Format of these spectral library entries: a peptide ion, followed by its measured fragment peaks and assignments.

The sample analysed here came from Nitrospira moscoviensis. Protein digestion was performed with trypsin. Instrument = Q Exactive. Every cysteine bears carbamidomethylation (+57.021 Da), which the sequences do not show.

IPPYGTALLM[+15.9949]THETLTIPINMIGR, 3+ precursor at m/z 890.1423
- 183.149 [37.7] a2
- 211.143 [28.0] b2
- 232.139 [5.0] y2
- 233.127 [11.1] internal-PY-28
- 246.155 [5.5]
- 261.122 [6.6] internal-PY
- 267.107 [4.6] internal-HE
- 269.107 [4.1]
- 318.143 [4.4] internal-PYG
- 358.177 [4.9] internal-PPY
- 472.220 [5.1]
- 476.263 [4.5] y4
- 490.232 [4.0]
- 516.246 [4.0] internal-PPYGT
- 576.796 [5.3]
- 585.800 [9.4]
- 590.307 [6.4] y5
- 599.797 [3.7]
- 603.312 [7.6] internal-PYGTAL
- 632.321 [5.6]
- 650.322 [5.6]
- 664.319 [15.6]
- 682.849 [4.0]
- 700.368 [4.1] b7
- 705.833 [8.8]
- 714.844 [7.9]
- 716.386 [5.4]
- 747.902 [3.6] y13^2
- 752.443 [5.6]
- 762.380 [4.8] b14-18^2
- 771.388 [5.1] b14^2
- 771.893 [7.1] b14^2+i
- 780.907 [6.3]
- 781.404 [9.3]
- 783.416 [6.1] y7-17
- 800.441 [100.0] y7
- 805.408 [3.7]
- 812.901 [19.7]
- 814.433 [7.3]
- 816.444 [3.7]
- 831.448 [5.0]
- 852.440 [6.6]
- 852.781 [14.6]
- 869.449 [4.3] b16-18^2
- 913.526 [16.4] y8
- 1014.571 [28.0] y9
- 1067.603 [4.2]
- 1068.083 [4.7]
- 1099.576 [3.6] y20^2
- 1100.089 [6.2]
- 1127.663 [10.3] y10
- 1149.623 [3.8]
- 1181.620 [3.6]
- 1188.632 [3.8]
- 1197.642 [15.7]
- 1199.126 [4.4]
- 1220.641 [4.0] y22-18^2
- 1228.700 [26.6] y11
- 1230.146 [15.8]
- 1357.748 [17.4] y12
- 1494.805 [10.8] y13
- 1595.834 [8.0] y14
- 1596.833 [8.7] y14+i
- 1678.880 [6.7] y15-64
ID confidence: 99%

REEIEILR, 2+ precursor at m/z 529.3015
- 74.061 [8.5]
- 80.121 [7.1]
- 84.081 [15.3]
- 86.097 [100.0] imm L/I
- 88.039 [13.7]
- 96.946 [8.5]
- 101.071 [8.8]
- 102.055 [9.5] imm E
- 112.087 [14.8] imm R-17
- 115.086 [15.8]
- 118.609 [8.8]
- 119.048 [9.3]
- 120.080 [17.1]
- 129.102 [19.6]
- 129.123 [7.8]
- 130.097 [9.8]
- 140.080 [8.2]
- 143.117 [18.3]
- 147.112 [12.4]
- 153.579 [9.3]
- 157.107 [12.8] y1-18
- 158.092 [14.7] y1-17
- 175.118 [87.4] y1
- 183.112 [15.0]
- 200.138 [43.1]
- 209.038 [10.8]
- 213.032 [31.4]
- 215.137 [9.4]
- 228.134 [10.9]
- 254.150 [9.9]
- 306.755 [8.3]
- 310.223 [8.2]
- 368.228 [9.6]
- 401.286 [14.2] y3
- 429.871 [8.0]
- 431.594 [8.6]
- 456.288 [19.4]
- 460.679 [8.7]
- 472.284 [15.3]
- 473.288 [17.3]
- 511.299 [8.2]
- 520.787 [48.7] precursor-17^2
- 643.411 [12.5] y5
- 649.320 [8.4]
- 657.314 [32.8] b5
- 673.402 [10.3]
- 693.308 [8.8]
- 713.386 [12.4]
- 714.262 [8.6]
- 714.400 [12.0]
- 770.401 [18.2] b6
- 828.413 [22.6]
- 855.491 [12.6] a7
- 883.478 [13.5] b7
- 901.484 [22.8]
- 998.545 [10.6]
ID confidence: 99%

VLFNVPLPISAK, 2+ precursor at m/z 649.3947
- 101.071 [9.2]
- 102.055 [6.2]
- 104.053 [11.7]
- 110.071 [20.5]
- 120.080 [88.3] imm F
- 127.075 [6.8]
- 129.102 [44.5] y1-18
- 130.086 [7.9] y1-17
- 133.085 [10.5]
- 136.075 [64.4]
- 147.112 [21.3] y1
- 159.090 [7.2]
- 169.096 [7.5]
- 169.133 [7.6] internal-VP-28
- 171.112 [10.2]
- 173.127 [7.4]
- 175.118 [17.9]
- 183.113 [6.7]
- 183.149 [17.9] internal-PL-28
- 185.164 [90.0] a2
- 186.122 [13.1]
- 197.127 [9.0] internal-VP
- 203.120 [14.3]
- 211.142 [24.2] internal-PL
- 213.158 [56.6] b2
- 218.149 [6.7] y2
- 231.115 [8.3]
- 233.164 [14.6] internal-LF-28
- 234.122 [10.4] internal-FN-28
- 242.149 [7.4]
- 261.159 [12.8] internal-LF
- 262.117 [63.3] internal-FN
- 267.205 [6.2]
- 295.143 [12.1]
- 298.174 [12.5] internal-PIS
- 305.181 [18.4] y3
- 308.196 [7.7] internal-PLP
- 309.154 [8.2]
- 313.186 [6.3]
- 316.165 [8.9]
- 327.165 [10.5]
- 351.200 [6.7]
- 360.225 [7.8] b3
- 361.184 [18.2] internal-FNV
- 369.210 [6.2] internal-PISA
- 375.200 [12.8] internal-LFN
- 415.232 [7.6]
- 429.248 [10.8]
- 474.268 [15.9] b4
- 486.302 [6.8]
- 489.300 [7.9]
- 508.307 [7.1] internal-PLPIS
- 515.317 [87.6] y5
- 547.256 [7.3]
- 586.349 [17.5]
- 628.397 [8.3] y6
- 700.389 [12.9]
- 725.451 [100.0] y7
- 733.322 [7.5]
- 824.523 [7.5] y8
- 853.418 [6.6]
- 938.546 [6.6]
- 955.535 [8.6]
- 1086.618 [8.6]
ID confidence: 99%

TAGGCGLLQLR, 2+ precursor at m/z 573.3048
- 84.045 [9.9] imm Q-17
- 84.081 [31.8]
- 86.097 [68.5] imm L/I
- 95.625 [8.9]
- 99.341 [8.8]
- 101.071 [11.5] imm Q
- 110.071 [100.0]
- 116.071 [9.4]
- 117.592 [9.0]
- 120.080 [12.8]
- 125.021 [7.7]
- 129.102 [31.6]
- 130.085 [14.5]
- 133.042 [15.0] imm C(cam)
- 136.075 [20.2]
- 145.097 [82.2] a2
- 147.112 [15.2]
- 153.589 [11.9]
- 155.081 [16.6] b2-18
- 173.091 [51.8] b2
- 173.128 [14.3]
- 175.118 [46.8] y1
- 185.163 [13.2]
- 187.143 [18.1]
- 204.134 [24.5]
- 209.051 [13.4]
- 213.158 [8.5]
- 230.111 [12.9] b3
- 257.138 [34.4]
- 285.134 [25.0]
- 288.199 [17.6] y2
- 301.030 [9.9]
- 330.174 [9.1]
- 416.259 [21.8] y3
- 442.290 [9.1]
- 466.250 [12.9]
- 529.341 [28.5] y4
- 605.149 [9.4]
- 666.249 [11.4]
- 699.445 [30.3] y6
- 916.485 [14.0]
- 973.518 [43.8] y9
ID confidence: 99%